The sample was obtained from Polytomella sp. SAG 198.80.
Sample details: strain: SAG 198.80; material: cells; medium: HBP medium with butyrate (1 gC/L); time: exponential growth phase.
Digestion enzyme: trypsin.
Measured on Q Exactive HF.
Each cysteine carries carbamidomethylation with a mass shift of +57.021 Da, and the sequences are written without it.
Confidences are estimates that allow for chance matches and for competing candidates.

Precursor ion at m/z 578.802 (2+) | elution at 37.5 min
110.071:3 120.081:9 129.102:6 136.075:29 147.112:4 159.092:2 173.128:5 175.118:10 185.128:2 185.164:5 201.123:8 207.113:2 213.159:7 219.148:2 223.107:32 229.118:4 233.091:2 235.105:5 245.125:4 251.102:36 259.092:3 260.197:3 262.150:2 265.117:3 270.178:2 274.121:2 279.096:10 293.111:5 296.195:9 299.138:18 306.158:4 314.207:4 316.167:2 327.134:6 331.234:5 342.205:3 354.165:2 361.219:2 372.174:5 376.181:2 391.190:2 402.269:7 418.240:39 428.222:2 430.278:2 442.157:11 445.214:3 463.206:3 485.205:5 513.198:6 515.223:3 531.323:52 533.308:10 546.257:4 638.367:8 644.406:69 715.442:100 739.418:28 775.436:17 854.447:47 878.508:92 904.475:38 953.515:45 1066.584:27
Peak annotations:
m/z 136.075: immonium Y
m/z 175.118: y1
m/z 185.128: int AL
m/z 207.113: int YA-CO
m/z 235.105: int YA
m/z 245.125: y2-NH3
m/z 251.102: a2
m/z 262.150: y2
m/z 270.178: int LGV
m/z 279.096: b2
m/z 299.138: int YY-CO
m/z 327.134: int YY
m/z 361.219: y3
m/z 418.240: y4
m/z 442.157: b3
m/z 513.198: b4
m/z 531.323: y5
m/z 644.406: y6
m/z 715.442: y7
m/z 878.508: y8
Potential peptides:
- DYYALLGVSR 99%
Molecular formula: C53H81N13O16; Calculated mass: 1155.5924 Da; Intensity explained: 56%